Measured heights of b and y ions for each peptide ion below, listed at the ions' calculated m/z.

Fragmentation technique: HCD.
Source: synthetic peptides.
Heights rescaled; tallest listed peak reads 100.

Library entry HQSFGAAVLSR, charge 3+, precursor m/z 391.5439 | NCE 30
175.119 Th / 36 (y1) | 188.121 Th / 1 (y3^2) | 237.655 Th / 3 (y4^2) | 262.151 Th / 35 (y2) | 266.125 Th / 22 (b2) |
314.646 Th / 1 (b6^2) | 353.157 Th / 11 (b3) | 375.235 Th / 100 (y3) | 474.303 Th / 51 (y4) | 500.225 Th / 5 (b4) |
545.341 Th / 33 (y5) | 557.247 Th / 32 (b5) | 616.378 Th / 4 (y6) | 628.284 Th / 36 (b6) | 673.399 Th / 7 (y7) |
699.321 Th / 25 (b7) | 798.389 Th / 1 (b8)

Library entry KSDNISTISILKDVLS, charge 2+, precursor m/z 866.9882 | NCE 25
216.134 Th / 2 (b2) | 219.134 Th / 4 (y2) | 331.161 Th / 7 (b3) | 433.229 Th / 1 (y4) | 445.204 Th / 2 (b4) |
530.288 Th / 3 (b10^2) | 558.288 Th / 11 (b5) | 561.324 Th / 9 (y5) | 645.320 Th / 5 (b6) | 650.877 Th / 1 (b12^2) |
674.408 Th / 8 (y6) | 708.391 Th / 55 (b13^2) | 746.368 Th / 6 (b7) | 757.925 Th / 87 (b14^2) | 787.492 Th / 2 (y7) |
802.941 Th / 1 (y15^2) | 814.467 Th / 100 (b15^2) | 859.452 Th / 23 (b8) | 874.524 Th / 9 (y8) | 946.484 Th / 6 (b9) |
987.608 Th / 2 (y9) | 1059.568 Th / 12 (b10) | 1088.656 Th / 2 (y10) | 1172.652 Th / 17 (b11) | 1175.688 Th / 6 (y11) |
1300.747 Th / 3 (b12) | 1402.815 Th / 1 (y13) | 1415.774 Th / 1 (b13)

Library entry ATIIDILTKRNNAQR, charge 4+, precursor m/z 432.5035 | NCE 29
173.092 Th / 21 (b2) | 175.119 Th / 4 (y1) | 286.176 Th / 1 (b3) | 296.170 Th / 1 (y7^3) | 303.178 Th / 1 (y2) |
329.853 Th / 1 (y8^3) | 367.548 Th / 3 (y9^3) | 374.215 Th / 1 (y3) | 379.704 Th / 2 (y6^2) | 405.242 Th / 16 (y10^3) |
443.585 Th / 17 (y11^3) | 443.752 Th / 6 (y7^2) | 475.612 Th / 3 (b13^3) | 481.279 Th / 57 (y12^3) | 488.258 Th / 1 (y4) |
494.276 Th / 31 (y8^2) | 514.287 Th / 1 (b5) | 518.974 Th / 19 (y13^3) | 550.818 Th / 34 (y9^2) | 552.657 Th / 4 (y14^3) |
602.300 Th / 1 (y5) | 607.360 Th / 29 (y10^2) | 627.371 Th / 1 (b6) | 664.873 Th / 100 (y11^2) | 712.915 Th / 3 (b13^2) |
721.415 Th / 45 (y12^2) | 777.957 Th / 1 (y13^2)

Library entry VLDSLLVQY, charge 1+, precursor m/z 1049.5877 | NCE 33
182.081 Th / 1 (y1) | 213.160 Th / 25 (b2) | 310.140 Th / 15 (y2) | 328.187 Th / 24 (b3) | 409.208 Th / 4 (y3) |
415.219 Th / 44 (b4) | 522.292 Th / 1 (y4) | 528.303 Th / 100 (b5) | 641.387 Th / 47 (b6) | 740.455 Th / 7 (b7) |
868.514 Th / 1 (b8)

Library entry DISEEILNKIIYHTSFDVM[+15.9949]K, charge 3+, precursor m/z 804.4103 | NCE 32
147.113 Th / 25 (y1) | 229.118 Th / 100 (b2) | 294.148 Th / 48 (y2) | 316.150 Th / 35 (b3) | 393.217 Th / 49 (y3) |
445.193 Th / 11 (b4) | 490.729 Th / 29 (y8^2) | 508.244 Th / 10 (y4) | 521.774 Th / 9 (b9^2) | 572.261 Th / 15 (y9^2) |
574.235 Th / 53 (b5) | 628.803 Th / 10 (y10^2) | 655.312 Th / 11 (y5) | 685.345 Th / 4 (y11^2) | 687.320 Th / 32 (b6) |
742.344 Th / 33 (y6) | 749.392 Th / 11 (y12^2) | 784.920 Th / 8 (b13^2) | 800.404 Th / 14 (b7) | 806.414 Th / 22 (y13^2) |
835.443 Th / 8 (b14^2) | 843.392 Th / 57 (y7) | 862.956 Th / 44 (y14^2) | 878.959 Th / 4 (b15^2) | 914.447 Th / 5 (b8) |
919.498 Th / 24 (y15^2) | 980.451 Th / 40 (y8) | 984.019 Th / 26 (y16^2) | 1010.007 Th / 44 (b17^2) | 1042.542 Th / 16 (b9) |
1048.540 Th / 19 (y17^2) | 1059.541 Th / 6 (b18^2) | 1092.056 Th / 64 (y18^2) | 1133.059 Th / 3 (b19^2) | 1143.514 Th / 39 (y9) |
1155.626 Th / 32 (b10) | 1256.598 Th / 25 (y10) | 1268.710 Th / 19 (b11) | 1369.682 Th / 15 (y11) | 1431.773 Th / 15 (b12) |
1497.777 Th / 3 (y12) | 1611.820 Th / 5 (y13)

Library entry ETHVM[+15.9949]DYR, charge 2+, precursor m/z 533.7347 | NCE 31
175.119 Th / 9 (y1) | 231.098 Th / 1 (b2) | 338.182 Th / 100 (y2) | 368.156 Th / 18 (b3) | 418.690 Th / 40 (y6^2) |
453.209 Th / 6 (y3) | 467.225 Th / 7 (b4) | 469.213 Th / 12 (y7^2) | 600.245 Th / 25 (y4) | 614.260 Th / 1 (b5) |
699.313 Th / 25 (y5) | 729.287 Th / 14 (b6) | 836.372 Th / 8 (y6)

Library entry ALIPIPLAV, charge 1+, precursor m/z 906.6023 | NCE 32
118.086 Th / 1 (y1) | 185.128 Th / 25 (b2) | 189.123 Th / 5 (y2) | 298.213 Th / 12 (b3) | 302.207 Th / 5 (y3) |
395.265 Th / 27 (b4) | 399.260 Th / 100 (y4) | 508.349 Th / 2 (b5) | 512.344 Th / 3 (y5) | 605.402 Th / 3 (b6) |
609.397 Th / 10 (y6) | 722.481 Th / 2 (y7)

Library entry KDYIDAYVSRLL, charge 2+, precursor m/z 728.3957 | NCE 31
132.102 Th / 1 (y1) | 244.129 Th / 25 (b2) | 245.186 Th / 2 (y2) | 401.287 Th / 4 (y3) | 407.193 Th / 21 (b3) |
488.319 Th / 15 (y4) | 520.277 Th / 14 (b4) | 587.388 Th / 20 (y5) | 606.306 Th / 14 (b10^2) | 635.304 Th / 11 (b5) |
662.848 Th / 6 (b11^2) | 706.341 Th / 5 (b6) | 750.451 Th / 33 (y6) | 821.488 Th / 60 (y7) | 869.404 Th / 7 (b7) |
936.515 Th / 100 (y8) | 968.472 Th / 6 (b8) | 1049.599 Th / 38 (y9) | 1212.662 Th / 40 (y10) | 1327.689 Th / 40 (y11)

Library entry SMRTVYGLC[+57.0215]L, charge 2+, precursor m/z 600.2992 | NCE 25
132.102 Th / 10 (y1) | 219.080 Th / 1 (b2) | 292.133 Th / 87 (y2) | 369.684 Th / 1 (b6^2) | 375.181 Th / 3 (b3) |
398.195 Th / 3 (b7^2) | 405.217 Th / 3 (y3) | 454.737 Th / 13 (b8^2) | 462.238 Th / 3 (y4) | 476.229 Th / 2 (b4) |
534.752 Th / 5 (b9^2) | 575.297 Th / 14 (b5) | 625.301 Th / 6 (y5) | 724.370 Th / 1 (y6) | 738.360 Th / 20 (b6) |
795.382 Th / 20 (b7) | 825.417 Th / 1 (y7) | 908.466 Th / 100 (b8) | 981.519 Th / 2 (y8) | 1068.496 Th / 13 (b9)

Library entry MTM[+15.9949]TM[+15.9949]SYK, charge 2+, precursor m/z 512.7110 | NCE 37
147.113 Th / 48 (y1) | 233.095 Th / 36 (b2) | 310.176 Th / 29 (y2) | 380.131 Th / 6 (b3) | 396.667 Th / 6 (y6^2) |
397.208 Th / 56 (y3) | 447.191 Th / 14 (y7^2) | 481.179 Th / 9 (b4) | 544.244 Th / 30 (y4) | 645.291 Th / 100 (y5) |
792.327 Th / 48 (y6) | 893.374 Th / 38 (y7)

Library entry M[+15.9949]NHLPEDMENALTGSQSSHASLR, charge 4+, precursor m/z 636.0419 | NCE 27
175.119 Th / 3 (y1) | 288.203 Th / 2 (y2) | 375.235 Th / 3 (y3) | 379.201 Th / 1 (y7^2) | 399.145 Th / 4 (b3) |
415.218 Th / 1 (y12^3) | 427.179 Th / 12 (b7^2) | 443.230 Th / 2 (y8^2) | 446.272 Th / 4 (y4) | 486.746 Th / 10 (y9^2) |
492.699 Th / 5 (b8^2) | 512.229 Th / 14 (b4) | 515.257 Th / 46 (y10^2) | 565.781 Th / 100 (y11^2) | 583.331 Th / 5 (y5) |
609.281 Th / 2 (b5) | 614.242 Th / 17 (b10^2) | 622.323 Th / 63 (y12^2) | 649.761 Th / 33 (b11^2) | 657.842 Th / 22 (y13^2) |
670.363 Th / 5 (y6) | 677.313 Th / 2 (y19^3) | 714.863 Th / 29 (y14^2) | 738.324 Th / 6 (b6) | 756.827 Th / 2 (b13^2) |
757.395 Th / 10 (y7) | 779.384 Th / 10 (y15^2) | 844.905 Th / 2 (y16^2) | 853.351 Th / 21 (b7) | 885.454 Th / 4 (y8) |
972.486 Th / 1 (y9) | 984.391 Th / 13 (b8) | 1029.507 Th / 5 (y10) | 1113.434 Th / 8 (b9) | 1130.555 Th / 5 (y11) |
1227.477 Th / 2 (b10) | 1298.514 Th / 4 (b11)

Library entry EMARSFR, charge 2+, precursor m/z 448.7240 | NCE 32
175.119 Th / 77 (y1) | 261.090 Th / 13 (b2) | 283.164 Th / 4 (y4^2) | 318.682 Th / 15 (y5^2) | 322.187 Th / 14 (y2) |
384.203 Th / 100 (y6^2) | 409.219 Th / 67 (y3) | 488.229 Th / 13 (b4) | 565.320 Th / 3 (y4) | 575.261 Th / 10 (b5) |
636.358 Th / 3 (y5) | 722.329 Th / 23 (b6)

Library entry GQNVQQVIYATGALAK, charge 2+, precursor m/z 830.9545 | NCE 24
147.113 Th / 5 (y1) | 186.087 Th / 35 (b2) | 218.150 Th / 12 (y2) | 300.130 Th / 62 (b3) | 331.234 Th / 11 (y3) |
399.199 Th / 65 (b4) | 402.271 Th / 4 (y4) | 459.293 Th / 19 (y5) | 503.800 Th / 1 (y10^2) | 527.257 Th / 16 (b5) |
560.340 Th / 25 (y6) | 567.830 Th / 1 (y11^2) | 631.377 Th / 38 (y7) | 631.859 Th / 9 (y12^2) | 655.316 Th / 18 (b6) |
681.393 Th / 1 (y13^2) | 738.414 Th / 10 (y14^2) | 754.384 Th / 27 (b7) | 794.441 Th / 81 (y8) | 802.444 Th / 1 (y15^2) |
867.468 Th / 16 (b8) | 907.525 Th / 100 (y9) | 1006.593 Th / 64 (y10) | 1030.532 Th / 7 (b9) | 1101.569 Th / 4 (b10) |
1134.652 Th / 65 (y11) | 1202.616 Th / 2 (b11) | 1259.638 Th / 1 (b12) | 1262.710 Th / 91 (y12) | 1330.675 Th / 3 (b13) |
1361.779 Th / 17 (y13) | 1443.759 Th / 2 (b14) | 1475.822 Th / 10 (y14) | 1514.796 Th / 2 (b15)